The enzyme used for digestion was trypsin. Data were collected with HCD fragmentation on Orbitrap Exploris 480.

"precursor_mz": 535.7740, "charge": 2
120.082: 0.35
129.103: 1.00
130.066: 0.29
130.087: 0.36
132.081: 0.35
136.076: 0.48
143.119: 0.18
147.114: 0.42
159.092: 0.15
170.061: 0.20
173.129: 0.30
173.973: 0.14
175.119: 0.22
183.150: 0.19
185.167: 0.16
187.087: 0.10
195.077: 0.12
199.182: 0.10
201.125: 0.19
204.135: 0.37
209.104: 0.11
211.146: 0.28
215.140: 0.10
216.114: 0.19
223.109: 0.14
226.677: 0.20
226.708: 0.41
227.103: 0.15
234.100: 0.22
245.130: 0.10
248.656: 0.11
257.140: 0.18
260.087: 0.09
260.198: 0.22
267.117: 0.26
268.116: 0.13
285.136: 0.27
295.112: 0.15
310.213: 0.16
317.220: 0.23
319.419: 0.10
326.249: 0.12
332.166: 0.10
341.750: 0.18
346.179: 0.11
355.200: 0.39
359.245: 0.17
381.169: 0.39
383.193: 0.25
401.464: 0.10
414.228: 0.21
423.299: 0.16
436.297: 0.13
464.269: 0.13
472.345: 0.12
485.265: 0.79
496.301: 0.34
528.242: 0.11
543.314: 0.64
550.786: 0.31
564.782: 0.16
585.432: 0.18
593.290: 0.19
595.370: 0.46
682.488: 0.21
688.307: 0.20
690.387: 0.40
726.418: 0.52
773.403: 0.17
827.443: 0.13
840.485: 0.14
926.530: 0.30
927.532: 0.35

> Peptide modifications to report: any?
No, nothing to report.

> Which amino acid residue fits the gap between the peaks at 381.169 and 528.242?
A difference of 147.073 is observed; it matches phenylalanine (F), residue mass 147.068.

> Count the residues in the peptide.
Residue count: 9.

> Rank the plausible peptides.
GWHFPELGK - 0.99

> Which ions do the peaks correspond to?
imm F = 120.082, y1-H2O = 129.103, y1-NH3 = 130.087, y1 = 147.114, imm W = 159.092, y2 = 204.135, a2 = 216.114, y3 = 317.220, b3 = 381.169, y7²⁺ = 414.228, b4 = 528.242, y5 = 543.314, y6 = 690.387, y7 = 827.443

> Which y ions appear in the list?
y1, y2, y3, y5, y6 and y7.

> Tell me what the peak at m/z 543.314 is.
At m/z 543.314 the ion is y5, which denotes the last 5 residues (PELGK), charge 1+.

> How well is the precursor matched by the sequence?
From the calculated m/z, 535.7745, an error of -1.0 ppm follows.

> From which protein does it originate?
Nucleolar protein 58 (NOP58, Q9Y2X3), residues 188 to 196.